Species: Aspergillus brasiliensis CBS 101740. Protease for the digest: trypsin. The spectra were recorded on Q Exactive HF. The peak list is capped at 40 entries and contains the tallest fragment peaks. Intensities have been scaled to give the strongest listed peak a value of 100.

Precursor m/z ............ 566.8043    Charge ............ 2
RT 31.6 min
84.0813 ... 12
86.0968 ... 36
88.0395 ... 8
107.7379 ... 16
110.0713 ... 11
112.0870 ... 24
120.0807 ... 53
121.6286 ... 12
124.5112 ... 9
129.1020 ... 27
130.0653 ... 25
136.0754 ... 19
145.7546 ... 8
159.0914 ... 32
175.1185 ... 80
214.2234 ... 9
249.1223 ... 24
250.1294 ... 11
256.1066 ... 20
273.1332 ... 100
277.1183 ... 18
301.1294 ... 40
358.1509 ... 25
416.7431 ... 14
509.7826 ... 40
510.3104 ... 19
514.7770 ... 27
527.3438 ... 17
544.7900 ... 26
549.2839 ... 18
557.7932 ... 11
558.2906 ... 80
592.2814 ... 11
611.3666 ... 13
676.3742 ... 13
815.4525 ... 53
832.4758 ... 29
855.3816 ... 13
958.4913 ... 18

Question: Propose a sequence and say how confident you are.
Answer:
  NWGFTPVRR | 0.98

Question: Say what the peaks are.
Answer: 112.0870 R-NH3 immonium, 120.0807 F immonium, 159.0914 W immonium, 175.1185 y1+, 249.1223 int FT, 273.1332 a2+, 301.1294 b2+, 358.1509 b3+, 416.7431 y7++, 509.7826 y8++, 510.3104 y4-NH3+, 527.3438 y4+, 557.7932 precursor-H2O++, 558.2906 precursor-NH3++, 611.3666 y5-NH3+, 815.4525 y7-NH3+, 832.4758 y7+, 958.4913 b8+

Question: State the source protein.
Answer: Uncharacterized protein (ASPBRDRAFT_200615, A0A1L9U5S6), residues 205 to 213; it is shared, with other genes numbering 1.

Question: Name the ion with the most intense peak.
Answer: The ion a2+ gives the peak at m/z 273.1332; it corresponds to the first 2 residues (NW), charge 1+, minus CO.